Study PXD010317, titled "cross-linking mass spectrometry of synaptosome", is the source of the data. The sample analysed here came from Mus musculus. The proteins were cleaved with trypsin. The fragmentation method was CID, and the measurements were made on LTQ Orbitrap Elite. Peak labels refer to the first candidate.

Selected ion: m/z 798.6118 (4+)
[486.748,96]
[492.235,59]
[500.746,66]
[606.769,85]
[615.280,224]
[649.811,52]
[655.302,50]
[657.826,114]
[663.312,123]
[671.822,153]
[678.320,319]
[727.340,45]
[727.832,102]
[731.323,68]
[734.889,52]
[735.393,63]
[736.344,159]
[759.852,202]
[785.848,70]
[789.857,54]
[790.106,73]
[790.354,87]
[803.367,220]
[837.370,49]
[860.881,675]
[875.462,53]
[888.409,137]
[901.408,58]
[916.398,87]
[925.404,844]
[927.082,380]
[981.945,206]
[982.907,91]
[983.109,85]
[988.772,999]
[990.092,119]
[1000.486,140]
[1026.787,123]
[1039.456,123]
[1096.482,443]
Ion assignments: y9^2 = 649.811, y10^2 +G = 678.320, y11^2 +Y = 759.852, y12^2 +S = 803.367, y13^2 +D = 860.881, y14^2 +E = 925.404, y15^2 +L = 981.945, y16^2 +D = 1039.456, y17^2 +N = 1096.482, y17^3 = 731.323, y21^3 = 888.409, y23^3 +WD = 988.772, y24^3 +N = 1026.787, b7 = 901.408, b8 +V = 1000.486, b8^2 = 500.746, b10^2 +ND = 615.280, b11^2 +L = 671.822, b12^2 +E = 736.344, b14^2 +DS = 837.370, y14-18^2 = 916.398, b8-17^2 = 492.235, b10-17^2 = 606.769, b11-17^2 = 663.312, b12-18^2 = 727.340, b12-17^2 = 727.832
Assignment: LNWDDRTVNDLEDSYGQQW[Dioxidation]TYEQRK
Estimated confidence: 80%
Alternative assignments: none of these (confidence 20%)